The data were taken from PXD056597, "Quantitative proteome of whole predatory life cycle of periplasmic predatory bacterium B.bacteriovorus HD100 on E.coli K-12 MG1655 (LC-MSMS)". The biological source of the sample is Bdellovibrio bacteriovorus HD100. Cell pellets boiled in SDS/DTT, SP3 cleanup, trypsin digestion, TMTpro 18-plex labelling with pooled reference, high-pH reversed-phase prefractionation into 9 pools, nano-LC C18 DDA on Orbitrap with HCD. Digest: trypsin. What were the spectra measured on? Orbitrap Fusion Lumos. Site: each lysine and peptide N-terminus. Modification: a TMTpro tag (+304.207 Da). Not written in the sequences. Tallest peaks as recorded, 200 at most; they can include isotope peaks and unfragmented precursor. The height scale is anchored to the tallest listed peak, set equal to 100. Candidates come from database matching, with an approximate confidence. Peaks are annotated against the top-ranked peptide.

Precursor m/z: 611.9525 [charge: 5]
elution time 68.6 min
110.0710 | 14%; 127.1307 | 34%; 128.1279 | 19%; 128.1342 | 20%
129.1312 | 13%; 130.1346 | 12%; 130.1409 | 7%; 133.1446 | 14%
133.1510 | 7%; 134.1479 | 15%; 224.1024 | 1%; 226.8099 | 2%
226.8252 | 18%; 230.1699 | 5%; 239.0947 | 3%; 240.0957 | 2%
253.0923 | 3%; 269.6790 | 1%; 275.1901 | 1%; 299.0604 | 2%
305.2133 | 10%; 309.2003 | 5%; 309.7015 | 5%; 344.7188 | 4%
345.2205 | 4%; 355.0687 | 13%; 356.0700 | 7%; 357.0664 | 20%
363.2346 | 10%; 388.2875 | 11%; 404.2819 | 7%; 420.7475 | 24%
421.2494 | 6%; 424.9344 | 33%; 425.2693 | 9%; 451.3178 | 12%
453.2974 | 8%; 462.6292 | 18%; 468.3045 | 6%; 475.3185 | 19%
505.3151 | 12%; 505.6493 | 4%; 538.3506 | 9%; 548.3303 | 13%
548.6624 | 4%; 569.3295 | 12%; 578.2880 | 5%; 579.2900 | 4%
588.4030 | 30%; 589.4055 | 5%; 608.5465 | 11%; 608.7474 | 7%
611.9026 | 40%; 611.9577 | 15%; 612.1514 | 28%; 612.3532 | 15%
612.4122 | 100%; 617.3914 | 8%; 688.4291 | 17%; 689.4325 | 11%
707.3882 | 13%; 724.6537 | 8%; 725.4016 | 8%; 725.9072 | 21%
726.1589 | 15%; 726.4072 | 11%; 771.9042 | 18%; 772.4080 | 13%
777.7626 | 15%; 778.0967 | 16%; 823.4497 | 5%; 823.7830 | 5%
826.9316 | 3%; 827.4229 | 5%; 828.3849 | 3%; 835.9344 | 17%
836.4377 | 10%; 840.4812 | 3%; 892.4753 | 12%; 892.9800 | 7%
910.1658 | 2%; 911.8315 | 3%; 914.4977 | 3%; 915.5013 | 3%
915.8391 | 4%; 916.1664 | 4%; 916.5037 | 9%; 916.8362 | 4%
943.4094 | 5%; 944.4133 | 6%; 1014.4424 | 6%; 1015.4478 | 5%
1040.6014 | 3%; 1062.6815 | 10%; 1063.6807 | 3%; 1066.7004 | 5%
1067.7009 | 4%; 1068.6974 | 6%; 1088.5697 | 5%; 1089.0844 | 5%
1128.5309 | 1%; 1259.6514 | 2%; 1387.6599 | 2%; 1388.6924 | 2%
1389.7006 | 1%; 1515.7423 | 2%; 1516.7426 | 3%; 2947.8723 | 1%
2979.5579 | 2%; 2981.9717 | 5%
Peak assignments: [(451.3178, "y1"), (538.3506, "y2"), (269.6790, "y2++"), (569.3295, "y7++"), (707.3882, "y9++"), (771.9042, "y10++"), (835.9344, "y11++"), (892.4753, "y12++"), (777.7626, "y14+++"), (823.4497, "y15+++"), (404.2819, "b1"), (475.3185, "b2"), (588.4030, "b3"), (363.2346, "b4++"), (840.4812, "b5"), (420.7475, "b5++"), (424.9344, "b6+++"), (462.6292, "b7+++"), (505.3151, "b8+++"), (548.3303, "b9+++"), (826.9316, "y11-H2O++"), (827.4229, "y11-NH3++"), (608.5465, "precursor-NH3^5"), (253.0923, "int(HD)"), (110.0710, "immonium H"), (305.2133, "tag ion"), (127.1307, "reporter ion"), (128.1279, "reporter ion"), (128.1342, "reporter ion"), (129.1312, "reporter ion"), (130.1346, "reporter ion"), (130.1409, "reporter ion"), (133.1446, "reporter ion"), (133.1510, "reporter ion"), (134.1479, "reporter ion"), (421.2494, "b5++ isotope"), (425.2693, "b6+++ isotope"), (505.6493, "b8+++ isotope"), (548.6624, "b9+++ isotope"), (589.4055, "b3 isotope"), (608.7474, "precursor-NH3^5 isotope"), (772.4080, "y10++ isotope"), (778.0967, "y14+++ isotope"), (823.7830, "y15+++ isotope"), (836.4377, "y11++ isotope"), (892.9800, "y12++ isotope")]
Sequence: VALHDKLQEFESRNELSK
Certainty: 99%
Could also be: none close
Formula: C117[13C]21H226N30[15N]6O40 | Precursor mass error: -0.7 ppm | Intensity explained: 51% | Bonds covered: 12 of 17 | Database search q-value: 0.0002 | Protein match: Lipoprotein (Bd3070, Q6MIS8) | Residues: 107-124 | Organism: Bdellovibrio bacteriovorus | Order not fixed by the main ion series: F10-E11, S12-L16